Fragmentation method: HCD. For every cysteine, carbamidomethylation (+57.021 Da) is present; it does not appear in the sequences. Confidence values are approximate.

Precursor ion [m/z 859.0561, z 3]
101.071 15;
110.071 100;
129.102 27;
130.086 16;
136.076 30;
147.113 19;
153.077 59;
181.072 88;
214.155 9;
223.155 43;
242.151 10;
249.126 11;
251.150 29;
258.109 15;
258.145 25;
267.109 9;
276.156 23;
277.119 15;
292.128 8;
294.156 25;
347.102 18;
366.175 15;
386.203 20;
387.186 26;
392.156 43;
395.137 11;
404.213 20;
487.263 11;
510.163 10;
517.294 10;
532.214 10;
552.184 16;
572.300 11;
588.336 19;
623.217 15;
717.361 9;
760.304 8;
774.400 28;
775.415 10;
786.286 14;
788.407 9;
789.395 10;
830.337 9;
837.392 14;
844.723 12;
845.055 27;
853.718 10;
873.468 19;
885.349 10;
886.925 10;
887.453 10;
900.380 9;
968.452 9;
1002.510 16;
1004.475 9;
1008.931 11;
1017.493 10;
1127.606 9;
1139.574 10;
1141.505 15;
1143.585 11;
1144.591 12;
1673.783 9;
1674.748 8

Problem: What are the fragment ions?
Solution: 147.11 -> y1, 276.16 -> y2, 404.21 -> y3, 517.29 -> y4, 588.34 -> y5, 774.40 -> y7, 873.47 -> y8, 1002.51 -> y9, 1139.57 -> y10, 1673.78 -> y14, 837.39 -> y14 2+, 886.93 -> y15 2+, 968.45 -> y16 2+, 1141.51 -> y19 2+, 181.07 -> b1, 294.16 -> b2, 129.10 -> y1-H2O, 130.09 -> y1-NH3, 258.15 -> y2-H2O, 386.20 -> y3-H2O, 387.19 -> y3-NH3, 153.08 -> a1, 214.16 -> internal-IQ-CO, 242.15 -> internal-IQ, 258.11 -> internal-QE, 267.11 -> internal-EH, 292.13 -> internal-YQ, 347.10 -> internal-DCA, 366.18 -> internal-HEV, 395.14 -> internal-CAY, 510.16 -> internal-DCAY, 101.07 -> immonium Q, 110.07 -> immonium H, 136.08 -> immonium Y

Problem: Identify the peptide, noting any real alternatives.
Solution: (+43.01)-HIDCAYVYQNEHEVGEAIQEK, probability 99%